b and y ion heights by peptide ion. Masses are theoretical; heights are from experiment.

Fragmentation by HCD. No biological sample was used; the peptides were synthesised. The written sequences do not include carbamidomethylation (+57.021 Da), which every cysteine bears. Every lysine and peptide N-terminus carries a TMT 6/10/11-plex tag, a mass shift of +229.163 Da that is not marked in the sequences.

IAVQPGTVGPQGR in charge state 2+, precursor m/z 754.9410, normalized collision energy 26
175.12	6	y1
232.14	3	y2
343.25	56	b1
414.29	37	b2
457.25	4	y4
513.36	52	b3
514.27	12	y5
613.34	3	y6
641.42	91	b4
714.39	2	y7
738.47	1	b5
771.41	5	y8
795.49	2	b6
868.46	100	y9
896.54	8	b7
995.61	17	b8
996.52	42	y10
1052.63	10	b9
1095.59	29	y11
1166.63	68	y12
1277.74	2	b11
1334.76	6	b12

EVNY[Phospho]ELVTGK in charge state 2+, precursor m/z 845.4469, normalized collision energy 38
359.21	100	b1
376.28	36	y1
433.30	61	y2
458.28	45	b2
534.34	93	y3
572.32	35	b3
633.41	38	y4
746.50	29	y5
815.35	18	b4
875.54	14	y6
944.40	46	b5
1057.48	38	b6
1118.57	8	y7
1156.55	25	b7
1232.61	12	y8
1257.60	3	b8
1314.62	5	b9
1331.68	12	y9

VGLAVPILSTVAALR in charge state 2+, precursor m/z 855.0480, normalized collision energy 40
175.12	41	y1
288.20	4	y2
329.24	31	b1
359.24	3	y3
386.26	44	b2
430.28	6	y4
499.34	64	b3
529.35	5	y5
570.38	100	b4
630.39	4	y6
669.45	73	b5
717.43	8	y7
766.50	2	b6
830.51	6	y8
879.59	18	b7
943.59	3	y9
992.67	4	b8
1040.65	70	y10
1079.70	2	b9
1139.71	14	y11
1180.75	1	b10
1210.75	17	y12
1279.82	1	b11
1323.84	5	y13
1350.86	1	b12
1380.86	27	y14
1534.98	3	b14

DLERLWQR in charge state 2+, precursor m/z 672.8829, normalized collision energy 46
175.12	100	y1
303.18	16	y2
345.20	85	b1
372.22	18	b4(2+)
458.28	34	b2
489.26	20	y3
500.79	18	y7(2+)
587.32	58	b3
602.34	38	y4
743.42	10	b4

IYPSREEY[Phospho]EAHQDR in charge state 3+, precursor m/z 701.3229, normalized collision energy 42
175.12	100	y1
278.14	6	y4(2+)
290.15	14	y2
313.65	2	y5(2+)
343.25	47	b1
418.20	18	y3
423.76	15	b5(2+)
488.28	4	b6(2+)
506.32	57	b2
552.80	10	b7(2+)
555.26	18	y4
603.37	1	b3
626.30	23	y5
674.31	5	b8(2+)
690.40	9	b4
706.78	2	y10(2+)
738.83	16	b9(2+)
755.34	9	y6
774.35	8	b10(2+)
798.83	6	y12(2+)
842.88	3	b11(2+)
880.36	4	y13(2+)
964.42	5	b13(2+)
998.37	5	y7
1127.42	2	y8
1256.46	2	y9
1476.66	1	b9
1547.70	1	b10

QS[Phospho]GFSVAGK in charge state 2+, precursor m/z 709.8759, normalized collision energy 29
358.23	73	b1
376.28	37	y1
433.30	54	y2
504.33	74	y3
525.23	30	b2
603.40	30	y4
690.43	57	y5
729.32	28	b4
837.50	14	y6
894.52	100	y7
915.42	6	b6
986.45	9	b7
1061.52	10	y8

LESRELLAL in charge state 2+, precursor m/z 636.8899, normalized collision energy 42
132.10	43	y1
203.14	63	y2
316.22	3	y3
343.25	60	b1
358.22	73	b4(2+)
422.74	100	b5(2+)
472.30	97	b2
479.28	73	b6(2+)
535.82	70	b7(2+)
559.33	30	b3
571.34	47	b8(2+)
714.45	7	y6
715.43	3	b4
801.48	80	y7
844.47	10	b5
930.53	40	y8
957.56	10	b6
1070.64	7	b7